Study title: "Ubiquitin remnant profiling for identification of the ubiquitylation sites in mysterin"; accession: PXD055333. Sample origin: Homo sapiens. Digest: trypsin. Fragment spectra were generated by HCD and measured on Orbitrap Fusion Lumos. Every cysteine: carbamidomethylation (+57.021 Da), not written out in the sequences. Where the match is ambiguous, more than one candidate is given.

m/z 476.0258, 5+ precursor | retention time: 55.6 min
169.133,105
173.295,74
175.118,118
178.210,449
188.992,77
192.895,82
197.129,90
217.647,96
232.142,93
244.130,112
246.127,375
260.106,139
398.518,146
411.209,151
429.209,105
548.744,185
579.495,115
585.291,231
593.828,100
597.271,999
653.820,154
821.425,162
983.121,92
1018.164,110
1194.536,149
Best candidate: LGDAK(+114.04)DPVCLPCDHVHCLR
Confidence in the match: probable
Molecular formula: C98H158N32O31S3; Precursor error: -0.3 ppm; Share of listed intensity explained: 57%; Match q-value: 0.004; Organism: Homo sapiens; Measured neutral mass: 2375.093 Da; Specificity: one end was not made by the enzyme; Order not fixed by the main ion series: L1-C9, C12-D13, H14-V15, H16-L18
Explained peaks: 169.133 -> internal PV-CO | 175.118 -> y1 | 197.129 -> internal PV | 260.106 -> internal VC | 398.518 -> y9+++ | 411.209 -> y6++ | 429.209 -> internal DAK(+114.04) | 548.744 -> y8++ | 585.291 -> y4 | 597.271 -> y9++ | 653.820 -> y10++ | 821.425 -> y6